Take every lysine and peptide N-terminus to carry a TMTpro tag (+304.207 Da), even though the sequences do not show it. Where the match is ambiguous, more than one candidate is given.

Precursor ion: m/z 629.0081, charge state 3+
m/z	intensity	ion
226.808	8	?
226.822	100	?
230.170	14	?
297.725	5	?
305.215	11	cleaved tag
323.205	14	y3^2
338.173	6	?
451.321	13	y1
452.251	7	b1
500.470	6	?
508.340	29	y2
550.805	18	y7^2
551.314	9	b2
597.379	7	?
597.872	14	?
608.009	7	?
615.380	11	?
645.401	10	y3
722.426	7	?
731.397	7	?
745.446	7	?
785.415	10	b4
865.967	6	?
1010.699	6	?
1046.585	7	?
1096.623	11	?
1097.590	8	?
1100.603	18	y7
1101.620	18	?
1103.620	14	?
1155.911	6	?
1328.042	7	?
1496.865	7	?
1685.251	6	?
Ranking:
- M[Oxidation]VYAPTQEHGK - 99%
Mods: oxidation on M1
Formula: C71[13C]14H135N17[15N]4O24S
Monoisotopic mass: 1884.0061 Da
Intensity explained: 32%
Measured neutral mass: 1884.002 Da

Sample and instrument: Proteins were digested with trypsin. Instrument of acquisition: Orbitrap Fusion Lumos.